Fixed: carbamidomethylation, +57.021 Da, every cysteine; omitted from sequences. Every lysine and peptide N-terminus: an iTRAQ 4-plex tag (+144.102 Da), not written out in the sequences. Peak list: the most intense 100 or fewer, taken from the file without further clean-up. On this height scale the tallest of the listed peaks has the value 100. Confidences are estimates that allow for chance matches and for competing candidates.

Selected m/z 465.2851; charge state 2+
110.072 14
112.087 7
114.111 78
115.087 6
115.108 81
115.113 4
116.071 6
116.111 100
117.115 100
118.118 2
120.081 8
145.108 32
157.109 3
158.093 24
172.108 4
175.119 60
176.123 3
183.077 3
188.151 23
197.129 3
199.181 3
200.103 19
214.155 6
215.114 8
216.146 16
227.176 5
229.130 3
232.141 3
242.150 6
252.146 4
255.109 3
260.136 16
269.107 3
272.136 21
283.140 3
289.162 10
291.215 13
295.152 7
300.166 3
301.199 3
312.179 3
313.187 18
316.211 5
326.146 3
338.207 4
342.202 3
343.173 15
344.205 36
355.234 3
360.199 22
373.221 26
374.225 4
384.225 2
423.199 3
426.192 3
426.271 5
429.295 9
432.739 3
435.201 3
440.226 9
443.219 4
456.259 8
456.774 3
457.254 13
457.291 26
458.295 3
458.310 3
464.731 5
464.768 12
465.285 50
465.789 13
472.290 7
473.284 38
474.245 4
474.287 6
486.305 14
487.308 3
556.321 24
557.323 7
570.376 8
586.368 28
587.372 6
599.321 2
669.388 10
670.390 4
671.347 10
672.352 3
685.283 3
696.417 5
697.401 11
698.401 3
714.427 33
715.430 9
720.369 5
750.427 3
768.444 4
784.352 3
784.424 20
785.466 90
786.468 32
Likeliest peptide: AQILAGGR
P(correct): 99%
Alternative assignments: none
Mods: only the fixed ones
Formula: C37[13C]3H72N13[15N]O11
Precursor error: -2.1 ppm
Intensity explained: 65%
Backbone bonds with an ion: 7 of 7
From protein: Succinate--CoA ligase [GDP-forming] subunit beta, mitochondrial (Suclg2, Q9Z2I8)
Position in protein: 85-92
Neutral mass: 928.556 Da
Annotation: reporter (116.111) | reporter (117.115) | reporter (115.108) | reporter (114.111) | y1 (175.119) | prec^2 (465.285) | y5 (473.284) | b2 (344.205) | y7 (714.427) | cleaved tag (145.108) | y6 (586.368) | b3 (457.291) | y1-NH3 (158.093) | a1 (188.151) | y4 (360.199) | y3-NH3 (272.136) | b1 (216.146) | y4-NH3 (343.173) | prec^2 13C (465.789) | y7-NH3 (697.401) | y3 (289.162) | y7 13C (715.430) | a3 (429.295) | y2-NH3 (215.114) | b4 (570.376) | y5-NH3 (456.259) | Imm-R-NH3 (112.087) | internal-QI (242.150) | y6 13C (587.372) | y5 13C (474.287) | internal-QI-CO (214.155) | a2 (316.211) | internal-QILA (426.271) | internal-IL (227.176) | reporter (115.113) | prec-NH3^2 (456.774) | internal-QIL (355.234) | y7-NH3 13C (698.401) | y2 (232.141) | y1-H2O (157.109) | y1 13C (176.123) | internal-IL-CO (199.181) | b3 13C (458.295) | reporter 13C (118.118)

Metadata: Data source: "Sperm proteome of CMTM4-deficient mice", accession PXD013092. In terms of species, the sample is from Mus musculus. The sample: material: sperm; itraq mix: Cmtm4 knockout and wild type. The digesting enzyme was trypsin. The spectra were recorded on Q Exactive.